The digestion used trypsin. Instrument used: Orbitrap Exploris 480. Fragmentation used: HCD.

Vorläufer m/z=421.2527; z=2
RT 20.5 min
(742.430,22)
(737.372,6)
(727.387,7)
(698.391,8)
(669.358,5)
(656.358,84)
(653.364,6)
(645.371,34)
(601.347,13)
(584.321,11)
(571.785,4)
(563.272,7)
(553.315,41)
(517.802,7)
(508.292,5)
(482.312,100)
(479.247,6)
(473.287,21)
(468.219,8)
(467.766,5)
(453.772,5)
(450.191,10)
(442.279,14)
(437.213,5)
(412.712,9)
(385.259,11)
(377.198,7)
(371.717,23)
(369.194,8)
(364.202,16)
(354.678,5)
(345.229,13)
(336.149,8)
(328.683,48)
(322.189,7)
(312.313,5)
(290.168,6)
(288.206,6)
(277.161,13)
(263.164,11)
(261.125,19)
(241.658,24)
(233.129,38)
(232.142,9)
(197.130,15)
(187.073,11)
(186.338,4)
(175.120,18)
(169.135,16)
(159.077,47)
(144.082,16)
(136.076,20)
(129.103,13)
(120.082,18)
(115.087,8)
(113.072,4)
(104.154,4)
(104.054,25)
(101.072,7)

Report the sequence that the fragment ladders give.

From precursor m/z 421.2527 and charge 2+, the neutral mass comes to 840.491 Da.

y series, C-terminal end first, starting from the mass of water plus a proton (19.018):
y1 175.120: +156.102 = R
y2 288.206: +113.086 = L/I
y3 385.259: +97.053 = P
y4 482.312: +97.053 = P
y5 645.371: +163.059 = Y
y6 742.430: +97.059 = P
End of the y ladder to MH+: 99.07 = V

The peptide in the match is VPYPPLR, at 840.486 Da by calculation. Note that the steps do not separate L from I.

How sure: 99%
Identified fragments:
482.312,y4
645.371,y5
241.658,y4++
371.717,y6++
742.430,y6
136.076,immonium Y
175.120,y1
169.135,a2
197.130,b2
385.259,y3
288.206,y2